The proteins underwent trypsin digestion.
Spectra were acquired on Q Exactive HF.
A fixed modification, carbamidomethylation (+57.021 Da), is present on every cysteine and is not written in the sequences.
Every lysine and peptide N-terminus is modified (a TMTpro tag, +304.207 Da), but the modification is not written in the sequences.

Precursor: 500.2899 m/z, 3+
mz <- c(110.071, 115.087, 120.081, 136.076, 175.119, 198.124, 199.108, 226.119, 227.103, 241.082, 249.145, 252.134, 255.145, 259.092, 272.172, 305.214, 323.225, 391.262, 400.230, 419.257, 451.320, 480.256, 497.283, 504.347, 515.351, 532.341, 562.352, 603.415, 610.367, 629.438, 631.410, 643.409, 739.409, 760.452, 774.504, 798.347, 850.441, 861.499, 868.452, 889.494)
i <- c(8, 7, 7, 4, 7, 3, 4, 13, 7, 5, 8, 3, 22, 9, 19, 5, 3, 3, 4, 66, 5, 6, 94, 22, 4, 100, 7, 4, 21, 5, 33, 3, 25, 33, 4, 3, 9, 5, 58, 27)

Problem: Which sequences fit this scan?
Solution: NLVEELPQPR, probability 99%

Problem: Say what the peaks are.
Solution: 175.119 y1, 198.124 int PQ-CO, 226.119 int PQ, 241.082 int EE-H2O, 249.145 y4^2+, 255.145 y2-NH3, 259.092 int EE, 272.172 y2, 305.214 tag ion, 391.262 a1, 400.230 y3, 419.257 b1, 480.256 y4-NH3, 497.283 y4, 504.347 a2, 532.341 b2, 603.415 a3, 610.367 y5, 631.410 b3, 739.409 y6, 760.452 b4, 850.441 y7-H2O, 861.499 a5, 868.452 y7, 889.494 b5